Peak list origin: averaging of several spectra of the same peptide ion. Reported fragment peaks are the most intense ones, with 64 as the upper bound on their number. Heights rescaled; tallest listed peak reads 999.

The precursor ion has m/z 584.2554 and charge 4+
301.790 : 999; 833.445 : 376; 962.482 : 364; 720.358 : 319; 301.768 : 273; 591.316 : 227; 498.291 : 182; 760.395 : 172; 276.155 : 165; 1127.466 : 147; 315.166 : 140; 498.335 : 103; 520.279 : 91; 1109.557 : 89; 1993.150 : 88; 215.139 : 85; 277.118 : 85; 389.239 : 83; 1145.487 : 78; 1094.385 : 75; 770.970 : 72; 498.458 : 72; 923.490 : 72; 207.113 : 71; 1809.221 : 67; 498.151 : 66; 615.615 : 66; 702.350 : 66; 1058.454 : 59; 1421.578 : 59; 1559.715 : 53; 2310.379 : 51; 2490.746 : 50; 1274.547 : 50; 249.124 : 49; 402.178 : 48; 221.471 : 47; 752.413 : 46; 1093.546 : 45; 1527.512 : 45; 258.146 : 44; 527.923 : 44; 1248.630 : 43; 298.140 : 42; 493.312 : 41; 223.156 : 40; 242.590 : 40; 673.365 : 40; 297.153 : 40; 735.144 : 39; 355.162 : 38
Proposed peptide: NSIENHFDTS[Phospho]FELEAMLEK - toss-up, 55% or NSIENHFDT[Phospho]SFELEAMLEK - toss-up, 40%
Localization is not certain.
Protein match: UTP--glucose-1-phosphate uridylyltransferase (galU, P0AEP3); Species: Escherichia coli
Identified fragments (first sequence): 249.124 [int FE-28], 258.146 [y2-18], 276.155 [y2], 277.118 [int FE], 297.153 [b3-18], 298.140 [b3-17], 315.166 [b3], 389.239 [y3], 520.279 [y4], 591.316 [y5], 702.350 [y6-18], 720.358 [y6], 833.445 [y7], 962.482 [y8], 1058.454 [b9], 1109.557 [y9], 1127.466 [b10-98], 1274.547 [b11-98]

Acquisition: Organism of origin: Escherichia coli. The experiment used HCD for fragmentation.